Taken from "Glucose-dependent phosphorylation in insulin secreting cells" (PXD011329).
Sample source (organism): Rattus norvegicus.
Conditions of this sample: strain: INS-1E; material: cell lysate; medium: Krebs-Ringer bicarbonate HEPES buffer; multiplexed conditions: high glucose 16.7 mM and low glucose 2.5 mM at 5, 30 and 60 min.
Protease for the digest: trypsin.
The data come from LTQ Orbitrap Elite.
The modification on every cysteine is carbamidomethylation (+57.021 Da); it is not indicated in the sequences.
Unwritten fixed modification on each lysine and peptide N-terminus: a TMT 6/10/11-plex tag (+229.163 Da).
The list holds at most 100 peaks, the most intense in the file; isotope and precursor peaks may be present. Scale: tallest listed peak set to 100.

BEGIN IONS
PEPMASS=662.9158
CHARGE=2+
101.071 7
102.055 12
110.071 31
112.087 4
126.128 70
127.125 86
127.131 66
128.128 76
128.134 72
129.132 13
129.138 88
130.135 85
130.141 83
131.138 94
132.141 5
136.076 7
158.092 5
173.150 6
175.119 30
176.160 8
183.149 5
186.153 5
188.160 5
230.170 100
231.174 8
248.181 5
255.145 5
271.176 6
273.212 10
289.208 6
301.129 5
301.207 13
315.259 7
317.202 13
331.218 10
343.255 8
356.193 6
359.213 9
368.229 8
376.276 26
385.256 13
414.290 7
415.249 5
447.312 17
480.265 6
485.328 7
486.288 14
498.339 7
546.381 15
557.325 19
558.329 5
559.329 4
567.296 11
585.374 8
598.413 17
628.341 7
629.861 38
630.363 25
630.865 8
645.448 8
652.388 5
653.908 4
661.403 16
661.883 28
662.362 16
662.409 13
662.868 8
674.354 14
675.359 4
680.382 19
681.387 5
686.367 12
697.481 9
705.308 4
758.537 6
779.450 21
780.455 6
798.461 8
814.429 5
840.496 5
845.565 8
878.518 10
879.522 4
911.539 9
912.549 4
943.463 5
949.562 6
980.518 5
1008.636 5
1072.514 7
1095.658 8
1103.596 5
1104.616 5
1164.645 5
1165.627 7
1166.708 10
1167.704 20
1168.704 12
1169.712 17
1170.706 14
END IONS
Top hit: SYSLVVAK, 99%
Mods: only the fixed ones
Calculated mass: 1323.8168 Da
Precursor error: +0.2 ppm
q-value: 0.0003
Protein: Erythrocyte membrane protein band 4.1-like 2 (Epb41l2, A0A0G2K162)
Position in protein: 87-94
Observed mass: 1323.817 Da
Assignments:
ion	m/z
y1	376.276
y2	447.312
y3	546.381
y4	645.448
y5	758.537
y6	845.565
y7	1008.636
b1	317.202
b2	480.265
b3	567.296
b4	680.382
b5	779.450
b6	878.518
b7	949.562
a1	289.208
a4	652.388
precursor-H2O++	653.908
Y immonium	136.076
whole tag	230.170
reporter ion	126.128
reporter ion	127.125
reporter ion	127.131
reporter ion	128.128
reporter ion	128.134
reporter ion	129.132
reporter ion	129.138
reporter ion	130.135
reporter ion	130.141
reporter ion	131.138
reporter ion M+1	132.141
whole tag M+1	231.174
b4 M+1	681.387
b5 M+1	780.455
b6 M+1	879.522